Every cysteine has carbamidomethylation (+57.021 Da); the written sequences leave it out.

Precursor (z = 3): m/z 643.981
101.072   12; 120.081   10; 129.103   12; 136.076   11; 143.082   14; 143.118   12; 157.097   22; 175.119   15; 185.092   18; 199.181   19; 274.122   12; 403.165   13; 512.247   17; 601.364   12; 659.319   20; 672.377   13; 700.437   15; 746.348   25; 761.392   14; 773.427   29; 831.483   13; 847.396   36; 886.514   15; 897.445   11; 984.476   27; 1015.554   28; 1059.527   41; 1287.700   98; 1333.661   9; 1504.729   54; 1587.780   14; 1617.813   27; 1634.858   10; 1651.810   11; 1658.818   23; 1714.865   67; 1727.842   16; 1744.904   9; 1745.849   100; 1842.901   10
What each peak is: 175.119 y1+ +R, 512.247 y4+ +YSS, 659.319 y5+ +F, 746.348 y6+ +S, 847.396 y7+ +T, 1587.780 y14+, 1658.818 y15+ +A, 1745.849 y16+ +S, 1842.901 y17+ +P, 185.092 b2+ +SP, 984.476 b10+, 1727.842 y16-H2O+, 157.097 a2+, 120.081 immonium F, 136.076 immonium Y
Candidates, best first:
1. SPSASRPATEVTSFYSSR: secure, 99%
Matched intensity: 39% | Protein match: Uncharacterized protein (Tb11.02.0350, Q386N5) | Residues: 8-25

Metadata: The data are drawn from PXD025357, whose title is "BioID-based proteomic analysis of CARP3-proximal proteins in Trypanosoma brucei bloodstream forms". organism=Trypanosoma brucei. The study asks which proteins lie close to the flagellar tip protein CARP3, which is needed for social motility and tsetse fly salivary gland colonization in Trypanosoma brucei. The sample: material: cells; time: bloodstream form. The proteins were cleaved with trypsin. Which instrument? Q Exactive. Where isotope peaks gave a fragment's charge, it was converted to its singly charged m/z.